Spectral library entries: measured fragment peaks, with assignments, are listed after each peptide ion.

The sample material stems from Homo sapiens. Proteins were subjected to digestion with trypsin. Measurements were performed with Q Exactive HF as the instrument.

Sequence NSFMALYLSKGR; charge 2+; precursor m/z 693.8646
[110.071,48] [120.081,62](immonium F) [129.102,33] [136.076,69](immonium Y) [147.113,13] [157.134,13] [175.119,34](y1) [183.113,26]
[201.124,43] [202.082,12](b2) [229.119,72] [255.145,24] [272.173,20] [300.156,17] [302.167,27] [349.152,16](b3)
[506.274,18] [543.228,11] [571.229,23] [586.303,12] [603.326,100] [674.367,19] [684.313,17] [686.251,17]
[723.419,20](y6) [761.396,16] [771.346,13] [799.340,38] [818.416,35] [836.505,16](y7) [847.383,14] [905.449,88]
[907.545,29](y8) [912.430,20] [962.413,11] [1004.519,42] [1038.576,24](y9) [1075.488,17] [1167.580,78] [1280.665,30]
Match confidence: 99%

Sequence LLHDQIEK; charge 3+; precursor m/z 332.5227
[110.072,69](immonium H) [120.081,55] [129.103,100](y1-H2O) [130.087,68](y1-NH3) [136.076,41] [141.066,13] [143.118,52] [147.113,87](y1)
[158.093,15] [159.077,16] [166.062,25] [175.119,46] [183.113,34] [197.129,11] [223.156,18] [234.124,18]
[240.135,14](b4²⁺) [244.094,19] [251.151,44] [253.094,26] [258.146,39](y2-H2O) [276.155,20](y2) [314.151,9] [316.165,12]
[363.191,9] [366.178,14](internal LHD) [376.685,16](y6-NH3²⁺) [381.152,16](internal HDQ) [385.197,69](y6²⁺) [403.179,10] [441.738,13](y7²⁺) [466.242,10]
[490.236,11] [494.237,31](internal LHDQ) [496.252,40] [500.274,16](y4-NH3) [607.324,12](b5) [623.279,11] [632.327,32](y5) [769.388,10](y6)
Match confidence: 99%